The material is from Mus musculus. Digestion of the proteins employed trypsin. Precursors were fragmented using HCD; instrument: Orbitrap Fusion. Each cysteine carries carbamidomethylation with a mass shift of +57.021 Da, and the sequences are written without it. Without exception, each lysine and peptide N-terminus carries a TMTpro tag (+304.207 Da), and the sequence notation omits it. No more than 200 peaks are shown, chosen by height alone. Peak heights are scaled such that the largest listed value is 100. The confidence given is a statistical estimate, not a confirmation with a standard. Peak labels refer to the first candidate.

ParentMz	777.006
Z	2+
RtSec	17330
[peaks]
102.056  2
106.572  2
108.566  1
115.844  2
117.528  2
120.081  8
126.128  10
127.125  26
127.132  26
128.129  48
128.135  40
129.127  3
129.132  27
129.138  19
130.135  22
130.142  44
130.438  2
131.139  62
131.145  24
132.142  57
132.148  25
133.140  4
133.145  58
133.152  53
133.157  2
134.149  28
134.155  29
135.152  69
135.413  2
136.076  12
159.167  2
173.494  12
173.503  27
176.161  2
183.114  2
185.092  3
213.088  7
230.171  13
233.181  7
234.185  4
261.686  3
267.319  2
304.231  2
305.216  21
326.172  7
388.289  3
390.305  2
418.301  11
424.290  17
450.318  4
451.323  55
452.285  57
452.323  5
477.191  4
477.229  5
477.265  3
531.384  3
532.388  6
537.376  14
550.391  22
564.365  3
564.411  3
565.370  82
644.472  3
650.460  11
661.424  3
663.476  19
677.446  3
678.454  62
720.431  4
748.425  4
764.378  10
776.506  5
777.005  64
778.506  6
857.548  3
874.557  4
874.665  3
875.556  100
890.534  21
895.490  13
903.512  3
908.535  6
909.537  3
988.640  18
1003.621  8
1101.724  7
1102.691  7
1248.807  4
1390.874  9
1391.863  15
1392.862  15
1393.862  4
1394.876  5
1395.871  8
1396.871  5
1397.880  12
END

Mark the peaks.
451.32: y1+ +K
550.39: y2+ +V
663.48: y3+ +I
875.56: y5+ +PD
988.64: y6+ +I
1101.72: y7+ +I
452.29: b1+ +F
565.37: b2+ +I
678.45: b3+ +I
890.53: b5+ +PD
1003.62: b6+ +I
1102.69: b7+ +V
857.55: y5-H2O+
424.29: a1+
537.38: a2+
650.46: a3+
777.01: parent++
185.09: internal PD-CO
213.09: internal PD
326.17: internal IPD
120.08: F immonium
305.22: cleaved tag
126.13: tag reporter
127.13: tag reporter
127.13: tag reporter
128.13: tag reporter
128.14: tag reporter
129.13: tag reporter
129.13: tag reporter
129.14: tag reporter
130.14: tag reporter
130.14: tag reporter
131.14: tag reporter
131.15: tag reporter
132.14: tag reporter
132.15: tag reporter
133.14: tag reporter
133.15: tag reporter
133.15: tag reporter
133.16: tag reporter
134.15: tag reporter
134.16: tag reporter
135.15: tag reporter
452.32: y1+ isotope

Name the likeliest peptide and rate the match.
#1 FIIPDIVK 99%

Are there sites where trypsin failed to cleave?
The peptide contains none.

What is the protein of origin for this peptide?
L-lactate dehydrogenase (Ldha, Q3TCI7), residues 119 to 126.